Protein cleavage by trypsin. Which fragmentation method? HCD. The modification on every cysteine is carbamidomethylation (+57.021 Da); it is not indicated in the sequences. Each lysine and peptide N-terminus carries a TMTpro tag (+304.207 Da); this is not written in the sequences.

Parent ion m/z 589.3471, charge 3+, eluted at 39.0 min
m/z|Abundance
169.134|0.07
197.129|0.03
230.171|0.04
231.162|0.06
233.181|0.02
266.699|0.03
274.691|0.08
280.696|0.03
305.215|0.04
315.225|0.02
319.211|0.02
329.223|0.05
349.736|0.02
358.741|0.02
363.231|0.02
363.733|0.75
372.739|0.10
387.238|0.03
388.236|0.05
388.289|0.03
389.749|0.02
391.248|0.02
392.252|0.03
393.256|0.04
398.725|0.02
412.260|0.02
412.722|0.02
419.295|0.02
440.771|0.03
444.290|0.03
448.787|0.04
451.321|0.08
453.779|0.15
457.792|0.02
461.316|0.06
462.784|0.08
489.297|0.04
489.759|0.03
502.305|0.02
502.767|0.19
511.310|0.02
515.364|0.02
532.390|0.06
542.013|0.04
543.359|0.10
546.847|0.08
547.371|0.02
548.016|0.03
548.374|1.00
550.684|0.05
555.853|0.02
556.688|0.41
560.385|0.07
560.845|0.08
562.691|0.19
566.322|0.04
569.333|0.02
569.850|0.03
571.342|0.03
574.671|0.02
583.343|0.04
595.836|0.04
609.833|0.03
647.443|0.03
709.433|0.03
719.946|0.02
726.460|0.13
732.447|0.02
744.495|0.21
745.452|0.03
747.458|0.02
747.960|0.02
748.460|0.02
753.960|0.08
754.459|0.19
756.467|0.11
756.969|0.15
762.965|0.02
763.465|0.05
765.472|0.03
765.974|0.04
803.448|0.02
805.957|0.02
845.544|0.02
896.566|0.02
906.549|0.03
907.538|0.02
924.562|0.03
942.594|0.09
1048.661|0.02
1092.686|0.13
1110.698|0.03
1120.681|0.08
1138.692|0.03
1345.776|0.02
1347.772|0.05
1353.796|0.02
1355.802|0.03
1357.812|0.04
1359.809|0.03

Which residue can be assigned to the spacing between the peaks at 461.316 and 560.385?
Gap: 99.069 | Match: valine (V) | Residue mass: 99.068

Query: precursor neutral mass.
Computed: 1765.019 Da. Method: (m/z − 1.00728) × 3.

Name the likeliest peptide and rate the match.
RVPS[+79.9663]PTPVPK, secure

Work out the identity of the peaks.
internal-VP-CO 169.134
internal-VP 197.129
b1^2 231.162
y2^2 274.691
b2^2 280.696
intact tag 305.215
b3^2 329.223
b4-H3PO4^2 363.733
b5-H3PO4^2 412.260
b4^2 412.722
y1 451.321
b1 461.316
b6-H3PO4^2 462.784
b6-H2O^2 502.767
b7-H3PO4^2 511.310
a2 532.390
b2-NH3 543.359
y2 548.374
prec-H3PO4^3 556.688
b2 560.385
b8-H3PO4^2 560.845
prec-H2O^3 583.343
b8^2 609.833
y3 647.443
b4-H3PO4 726.460
y4 744.495
y5 845.544
b6-H3PO4 924.562
y6 942.594
b8-H3PO4 1120.681

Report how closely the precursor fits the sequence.
The expected m/z is 589.3456, making the error +2.6 ppm.

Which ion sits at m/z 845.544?
mz=845.544; ion=y5; description=the last 5 residues (TPVPK), charge 1+

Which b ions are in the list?
b1, b2, b3, b4 and b8.